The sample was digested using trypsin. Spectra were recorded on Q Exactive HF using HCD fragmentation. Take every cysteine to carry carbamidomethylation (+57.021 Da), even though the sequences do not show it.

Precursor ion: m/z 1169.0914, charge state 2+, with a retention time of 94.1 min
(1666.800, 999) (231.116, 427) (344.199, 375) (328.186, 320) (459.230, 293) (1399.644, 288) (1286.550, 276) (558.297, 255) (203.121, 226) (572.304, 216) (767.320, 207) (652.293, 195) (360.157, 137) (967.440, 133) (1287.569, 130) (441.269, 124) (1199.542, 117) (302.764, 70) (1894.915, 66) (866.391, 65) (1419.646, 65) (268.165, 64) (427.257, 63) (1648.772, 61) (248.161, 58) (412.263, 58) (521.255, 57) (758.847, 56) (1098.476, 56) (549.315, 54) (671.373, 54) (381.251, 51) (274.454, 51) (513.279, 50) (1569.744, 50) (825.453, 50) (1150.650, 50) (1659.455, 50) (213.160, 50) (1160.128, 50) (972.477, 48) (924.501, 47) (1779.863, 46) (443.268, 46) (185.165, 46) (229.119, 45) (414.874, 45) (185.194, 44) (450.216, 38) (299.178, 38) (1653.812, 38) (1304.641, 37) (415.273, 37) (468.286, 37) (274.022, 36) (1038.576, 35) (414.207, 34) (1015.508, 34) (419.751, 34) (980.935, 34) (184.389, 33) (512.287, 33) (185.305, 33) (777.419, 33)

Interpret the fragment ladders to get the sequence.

The precursor has m/z 1169.0914 and charge 2+, which gives a neutral mass of 2336.168 Da.

y series from the C-terminal end, starting value H2O + H+ (19.018):
y2 248.161: +229.143 = possibly K + T (order not shown)
y4 450.216: +202.055 = possibly D + S (order not shown)
y5 521.255: +71.039 = A
y6 652.293: +131.038 = M
y7 767.320: +115.027 = D
y8 866.391: +99.071 = V
y9 967.440: +101.049 = T
y10 1098.476: +131.036 = M
y11 1199.542: +101.066 = T
y13 1399.644: +200.102 = possibly L/I + S, or T + V (order not shown)
y15 1569.744: +170.100 = possibly A + V, or G + L/I (order not shown)
y16 1666.800: +97.056 = P
y18 1894.915: +228.115 = possibly D + L/I, or E + V (order not shown)
From: last y ion; to: whole peptide (MH+); difference: 442.26 = a stretch that the mass alone does not identify

b series (read from the N-terminus; start 1.007, a proton):
b2 231.116: +230.109 = possibly E + T, or M + V (order not shown)
b3 344.199: +113.083 = L/I
b4 443.268: +99.069 = V
b5 558.297: +115.029 = D
b6 671.373: +113.076 = L/I
b8 825.453: +154.080 = possibly G + P (order not shown)

The complement of y 1569.744 lies 57.01 from b 825.453: G
The complement of y 1399.644 lies 113.09 from b 825.453: L/I

Putting the steps together: {230.109}LVDLPGL{200.102}TMTVDMA{202.055}{229.143}. This is not a full sequence. Mass does not tell L from I, so L stands for either.

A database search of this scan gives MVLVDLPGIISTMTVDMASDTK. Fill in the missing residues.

230.109 = MV (calculated 230.109)
200.102 = IS (calculated 200.116)
202.055 = SD (calculated 202.059)
229.143 = TK (calculated 229.143)
Whole peptide: calculated 2336.168 Da, measured 2336.168.

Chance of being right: 99%
Fragment assignments: 185.165 int VL-CO; 203.121 a2; 213.160 int VL; 229.119 int DL; 231.116 b2; 248.161 y2; 268.165 int LPG; 328.186 int LVD; 344.199 b3; 381.251 int LPGI; 415.273 a4; 427.257 int VLVD; 441.269 int LVDL; 443.268 b4; 450.216 y4; 521.255 y5; 558.297 b5; 652.293 y6; 671.373 b6; 767.320 y7; 825.453 b8; 866.391 y8; 967.440 y9; 1098.476 y10; 1199.542 y11; 1286.550 y12; 1399.644 y13; 1569.744 y15; 1648.772 y16-H2O; 1666.800 y16; 1779.863 y17; 1894.915 y18